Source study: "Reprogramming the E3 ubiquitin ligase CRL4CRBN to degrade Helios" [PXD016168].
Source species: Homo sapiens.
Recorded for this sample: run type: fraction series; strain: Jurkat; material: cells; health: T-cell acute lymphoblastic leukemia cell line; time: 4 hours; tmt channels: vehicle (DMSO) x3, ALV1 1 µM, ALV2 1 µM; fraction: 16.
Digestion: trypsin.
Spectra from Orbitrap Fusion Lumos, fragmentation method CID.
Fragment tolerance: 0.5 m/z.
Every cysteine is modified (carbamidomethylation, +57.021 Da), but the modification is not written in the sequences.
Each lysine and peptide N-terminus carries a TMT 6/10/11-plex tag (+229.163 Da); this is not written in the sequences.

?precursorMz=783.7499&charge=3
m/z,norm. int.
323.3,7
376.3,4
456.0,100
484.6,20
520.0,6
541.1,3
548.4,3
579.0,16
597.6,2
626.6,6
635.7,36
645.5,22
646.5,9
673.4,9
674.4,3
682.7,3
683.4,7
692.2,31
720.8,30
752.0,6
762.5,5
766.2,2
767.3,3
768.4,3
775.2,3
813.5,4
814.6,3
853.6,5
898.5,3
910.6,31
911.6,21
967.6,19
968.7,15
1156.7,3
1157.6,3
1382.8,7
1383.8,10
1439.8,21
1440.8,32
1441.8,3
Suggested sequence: GGAEEPGAEELLGPPAPGDK (prob. 99%)
PTMs: only the fixed ones | Formula: C97[13C]8H167N23[15N]2O35 | Precursor mass error: +0.6 ppm | Backbone bonds with an ion: 10 of 19 | Precursor neutral mass: 2348.228 Da | Residues the ladder does not order: G1-E5, P6-A8, P15-A16, G18-D19
Explained peaks: 456.0: y7(2+), 635.7: b11(2+), 910.6: y7, 692.2: b12(2+), 720.8: b13(2+), 645.5: y4, 1439.8: b13, 911.6: y7 M+1, 484.6: y8(2+), 967.6: y8, 579.0: b10(2+), 968.7: y8 M+1, 673.4: b5, 646.5: y4 M+1, 1382.8: b12, 323.3: y4(2+), 626.6: b11-18(2+), 376.3: y1, 813.5: y6, 898.5: b8, 674.4: b5 M+1, 541.1: y9(2+), 1156.7: b10, 548.4: y3, 597.6: y10(2+)